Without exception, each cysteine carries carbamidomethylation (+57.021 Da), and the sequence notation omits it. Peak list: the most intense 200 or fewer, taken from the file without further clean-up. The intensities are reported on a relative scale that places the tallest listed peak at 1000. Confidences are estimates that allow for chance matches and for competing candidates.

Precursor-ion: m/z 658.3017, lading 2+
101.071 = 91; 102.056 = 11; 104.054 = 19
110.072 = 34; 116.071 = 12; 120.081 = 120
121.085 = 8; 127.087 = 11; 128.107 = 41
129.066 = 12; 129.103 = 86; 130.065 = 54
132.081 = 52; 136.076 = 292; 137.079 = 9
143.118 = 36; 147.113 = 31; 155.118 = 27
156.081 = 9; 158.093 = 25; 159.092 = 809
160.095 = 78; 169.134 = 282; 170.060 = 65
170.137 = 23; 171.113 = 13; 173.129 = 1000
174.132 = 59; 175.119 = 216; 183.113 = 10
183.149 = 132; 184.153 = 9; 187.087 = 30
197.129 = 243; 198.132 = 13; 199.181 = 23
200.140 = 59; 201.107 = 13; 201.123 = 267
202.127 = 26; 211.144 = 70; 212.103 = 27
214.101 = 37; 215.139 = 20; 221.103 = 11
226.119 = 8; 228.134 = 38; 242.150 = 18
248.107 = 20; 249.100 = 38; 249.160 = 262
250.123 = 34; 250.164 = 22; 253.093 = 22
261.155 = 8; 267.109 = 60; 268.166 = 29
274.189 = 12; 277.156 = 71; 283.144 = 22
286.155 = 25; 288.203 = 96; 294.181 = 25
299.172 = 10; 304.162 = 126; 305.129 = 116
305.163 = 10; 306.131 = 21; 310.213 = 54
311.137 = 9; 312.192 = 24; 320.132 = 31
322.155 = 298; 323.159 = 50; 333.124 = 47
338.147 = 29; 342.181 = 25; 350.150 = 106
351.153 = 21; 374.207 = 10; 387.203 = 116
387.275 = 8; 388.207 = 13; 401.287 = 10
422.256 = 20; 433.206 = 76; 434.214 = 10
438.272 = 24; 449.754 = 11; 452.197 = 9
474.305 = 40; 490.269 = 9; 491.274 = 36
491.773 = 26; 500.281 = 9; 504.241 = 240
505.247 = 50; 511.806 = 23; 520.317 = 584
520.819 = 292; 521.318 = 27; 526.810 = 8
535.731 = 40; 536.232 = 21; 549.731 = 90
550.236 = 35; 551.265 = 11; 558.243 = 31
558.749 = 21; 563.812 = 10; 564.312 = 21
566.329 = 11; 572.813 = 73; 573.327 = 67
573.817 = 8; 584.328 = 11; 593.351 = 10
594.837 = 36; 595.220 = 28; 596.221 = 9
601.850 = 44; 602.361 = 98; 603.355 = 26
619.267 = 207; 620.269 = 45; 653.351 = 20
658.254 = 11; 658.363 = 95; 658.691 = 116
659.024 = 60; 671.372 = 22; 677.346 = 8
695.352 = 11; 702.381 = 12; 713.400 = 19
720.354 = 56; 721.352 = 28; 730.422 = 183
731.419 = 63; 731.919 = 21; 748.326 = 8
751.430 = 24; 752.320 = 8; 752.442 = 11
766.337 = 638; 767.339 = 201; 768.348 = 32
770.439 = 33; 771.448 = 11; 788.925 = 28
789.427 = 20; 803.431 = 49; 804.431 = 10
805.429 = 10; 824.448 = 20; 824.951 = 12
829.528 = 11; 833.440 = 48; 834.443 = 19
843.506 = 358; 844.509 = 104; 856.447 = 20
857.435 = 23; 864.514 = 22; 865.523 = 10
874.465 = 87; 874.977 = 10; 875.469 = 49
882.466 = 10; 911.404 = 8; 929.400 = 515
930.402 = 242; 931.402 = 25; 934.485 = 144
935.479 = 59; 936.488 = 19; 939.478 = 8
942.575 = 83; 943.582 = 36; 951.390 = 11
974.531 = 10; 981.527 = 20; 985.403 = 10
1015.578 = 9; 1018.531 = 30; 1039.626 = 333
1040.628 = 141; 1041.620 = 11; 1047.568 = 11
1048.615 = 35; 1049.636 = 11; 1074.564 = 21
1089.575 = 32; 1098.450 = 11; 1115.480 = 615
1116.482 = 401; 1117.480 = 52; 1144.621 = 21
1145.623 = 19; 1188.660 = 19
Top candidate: TVWYFDAEER
Confidence: 99%
Other contenders: none
Mods: none; Precursor error: +0.6 ppm; Cleavages seen: 8 of 9; Protein: Prolyl hydroxylase EGLN3 (EGLN3, Q9H6Z9); Position in protein: 209-218; Species: Homo sapiens; Neutral mass: 1314.589 Da
What each peak is:
102.056 immonium E
120.081 immonium F
121.085 immonium F isotope
136.076 immonium Y
137.079 immonium Y isotope
158.093 y1-NH3
159.092 immonium W
160.095 immonium W isotope
173.129 a2
174.132 a2 isotope
175.119 y1
183.113 b2-H2O
201.123 b2
202.127 b2 isotope
283.144 int(YF-CO)
286.155 y2-H2O
304.162 y2
305.163 y2 isotope
311.137 int(YF)
322.155 int(WY-CO)
323.159 int(WY-CO) isotope
350.150 int(WY)
351.153 int(WY) isotope
387.203 b3
388.207 b3 isotope
433.206 y3
434.214 y3 isotope
504.241 y4
505.247 y4 isotope
549.731 y8-NH3^2
550.236 y8-NH3^2 isotope
558.243 y8^2
558.749 y8^2 isotope
619.267 y5
620.269 y5 isotope
748.326 y6-H2O
766.337 y6
767.339 y6 isotope
768.348 y6 2nd isotope
929.400 y7
930.402 y7 isotope
931.402 y7 2nd isotope
1098.450 y8-NH3
1115.480 y8
1116.482 y8 isotope
1117.480 y8 2nd isotope

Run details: The sample was prepared from Homo sapiens. Experimental condition: strain: HEK293T; medium: DMEM with 10% fetal calf serum and 2 mM glutamine; method: Q Exactive, HCD, label-free. Precursor fragmentation: HCD.